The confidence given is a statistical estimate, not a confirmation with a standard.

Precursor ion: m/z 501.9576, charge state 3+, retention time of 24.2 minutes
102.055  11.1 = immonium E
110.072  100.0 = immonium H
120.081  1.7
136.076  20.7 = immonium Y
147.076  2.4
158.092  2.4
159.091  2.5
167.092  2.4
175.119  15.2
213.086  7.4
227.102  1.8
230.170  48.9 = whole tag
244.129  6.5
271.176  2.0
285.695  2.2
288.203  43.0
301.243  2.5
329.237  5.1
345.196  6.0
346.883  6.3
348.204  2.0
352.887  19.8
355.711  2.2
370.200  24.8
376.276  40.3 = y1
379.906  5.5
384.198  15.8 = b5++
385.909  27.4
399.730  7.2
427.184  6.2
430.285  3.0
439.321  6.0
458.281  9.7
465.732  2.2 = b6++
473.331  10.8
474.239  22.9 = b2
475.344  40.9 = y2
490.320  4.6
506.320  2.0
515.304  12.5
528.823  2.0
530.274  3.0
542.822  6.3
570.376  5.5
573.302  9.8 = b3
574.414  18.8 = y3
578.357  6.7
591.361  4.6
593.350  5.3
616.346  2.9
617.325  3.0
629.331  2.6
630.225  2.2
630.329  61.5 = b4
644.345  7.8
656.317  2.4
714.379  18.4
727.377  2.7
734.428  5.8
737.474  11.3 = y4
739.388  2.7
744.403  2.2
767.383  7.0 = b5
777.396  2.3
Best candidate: [TMT6plex]-EDVGHYVVK[TMT6plex]
Reliability: 98%
PTMs: a TMT 6/10/11-plex tag on the N-terminus and a TMT 6/10/11-plex tag on K9
Formula: C63[13C]8H112N14[15N]2O19
Calculated mass: 1502.8499 Da
Bond coverage: 7 of 8
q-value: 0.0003
From protein: Titin (TTN, Q8WZ42)
Position in protein: 23140-23148
Order not fixed by the main ion series: E1-D2

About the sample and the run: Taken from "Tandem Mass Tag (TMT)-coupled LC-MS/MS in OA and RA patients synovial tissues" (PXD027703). The sample was taken from Homo sapiens. Quantitative proteomics comparing synovial tissue from rheumatoid arthritis and osteoarthritis patients undergoing joint replacement. Patient samples were pooled into three groups per disease, TMT-labelled, combined into one multiplex and fractionated by high pH reversed phase; each run is one fraction of the mixed sample. Proteins were digested with trypsin. The instrument was Q Exactive, and the fragmentation method was HCD.